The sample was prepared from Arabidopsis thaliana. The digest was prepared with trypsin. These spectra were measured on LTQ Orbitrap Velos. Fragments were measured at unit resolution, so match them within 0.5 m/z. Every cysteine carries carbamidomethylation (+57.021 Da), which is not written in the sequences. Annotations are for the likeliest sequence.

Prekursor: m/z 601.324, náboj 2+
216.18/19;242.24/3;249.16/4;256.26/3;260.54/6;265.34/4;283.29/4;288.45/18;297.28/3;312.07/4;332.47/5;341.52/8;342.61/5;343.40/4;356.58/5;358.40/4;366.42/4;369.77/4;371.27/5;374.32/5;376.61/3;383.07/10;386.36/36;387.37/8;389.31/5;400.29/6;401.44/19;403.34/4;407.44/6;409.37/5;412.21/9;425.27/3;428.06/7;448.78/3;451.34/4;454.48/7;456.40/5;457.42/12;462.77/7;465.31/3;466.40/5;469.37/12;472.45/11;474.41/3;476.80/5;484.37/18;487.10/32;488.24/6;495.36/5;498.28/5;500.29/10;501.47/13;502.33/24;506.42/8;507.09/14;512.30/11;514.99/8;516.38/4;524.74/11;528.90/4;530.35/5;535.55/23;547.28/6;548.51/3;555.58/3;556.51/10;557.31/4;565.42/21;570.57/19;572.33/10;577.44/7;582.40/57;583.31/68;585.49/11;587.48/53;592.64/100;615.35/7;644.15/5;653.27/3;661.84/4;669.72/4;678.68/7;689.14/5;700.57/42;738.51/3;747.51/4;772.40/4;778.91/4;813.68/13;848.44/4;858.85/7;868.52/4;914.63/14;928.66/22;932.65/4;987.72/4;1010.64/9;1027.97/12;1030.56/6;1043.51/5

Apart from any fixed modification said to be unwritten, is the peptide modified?
None.

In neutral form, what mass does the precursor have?
1200.633 Da, obtained as 2 × (m/z − 1.00728).

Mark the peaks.
m/z 288.45: y2 +LR
m/z 401.44: y3 +L
m/z 472.45: y4 +A
m/z 587.48: y5 +D
m/z 700.57: y6 +I
m/z 813.68: y7 +L
m/z 928.66: y8 +D
m/z 389.31: b4
m/z 502.33: b5 +L
m/z 615.35: b6 +I
m/z 914.63: b9 +DAL
m/z 454.48: y4-H2O
m/z 256.26: b3-H2O
m/z 371.27: b4-H2O
m/z 484.37: b5-H2O
m/z 474.41: a5
m/z 592.64: parent-H2O²⁺

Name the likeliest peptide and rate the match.
  DGTDLIDALLR 0.99

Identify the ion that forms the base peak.
m/z 592.64, ion parent-H2O²⁺, the whole peptide after loss of water.

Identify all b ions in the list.
b4, b5, b6 and b9.

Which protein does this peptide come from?
Cytochrome P450 71A25 (CYP71A25, Q9STK8), residues 255 to 265 (not unique: other genes encoding it, 3).